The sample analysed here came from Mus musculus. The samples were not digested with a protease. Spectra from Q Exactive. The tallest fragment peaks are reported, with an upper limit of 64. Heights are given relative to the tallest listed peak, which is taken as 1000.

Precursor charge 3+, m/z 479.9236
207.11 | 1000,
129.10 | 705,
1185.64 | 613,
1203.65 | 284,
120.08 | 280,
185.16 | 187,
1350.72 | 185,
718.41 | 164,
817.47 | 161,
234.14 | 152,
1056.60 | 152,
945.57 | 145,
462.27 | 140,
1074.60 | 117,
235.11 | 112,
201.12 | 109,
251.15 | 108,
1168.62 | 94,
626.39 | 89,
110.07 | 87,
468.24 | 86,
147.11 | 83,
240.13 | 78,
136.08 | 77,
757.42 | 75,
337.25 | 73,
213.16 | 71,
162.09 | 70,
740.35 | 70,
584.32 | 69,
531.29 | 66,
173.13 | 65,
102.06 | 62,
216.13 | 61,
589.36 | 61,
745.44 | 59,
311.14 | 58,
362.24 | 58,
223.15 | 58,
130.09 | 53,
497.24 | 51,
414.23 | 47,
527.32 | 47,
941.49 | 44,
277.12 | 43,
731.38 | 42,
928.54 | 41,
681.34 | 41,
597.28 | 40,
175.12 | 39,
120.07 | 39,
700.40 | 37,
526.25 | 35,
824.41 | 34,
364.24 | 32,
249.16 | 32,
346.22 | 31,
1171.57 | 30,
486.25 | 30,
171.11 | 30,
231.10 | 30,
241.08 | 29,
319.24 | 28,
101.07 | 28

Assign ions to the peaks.
147.11,y1
234.14,y2
362.24,y3
589.36,y5
718.41,y6
817.47,y7
945.57,y8
1074.60,y9
1203.65,y10
1350.72,y11
235.11,b2
311.14,b5++
129.10,y1-H2O
130.09,y1-NH3
216.13,y2-H2O
700.40,y6-H2O
928.54,y8-NH3
1056.60,y9-H2O
1185.64,y10-H2O
207.11,a2
277.12,internal-FE
486.25,internal-EEKV
102.06,imm. E
120.08,imm. F

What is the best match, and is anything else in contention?
* SFEEKVENLKSK - high, 99%

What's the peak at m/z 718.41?
That peak, m/z 718.41, is y6: the last 6 residues (ENLKSK), charge 1+.

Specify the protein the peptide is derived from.
Tumor protein D52 (Tpd52, Q62393), residues 175 to 186.

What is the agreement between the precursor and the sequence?
Theoretical m/z 479.9243; mass error -1.5 ppm.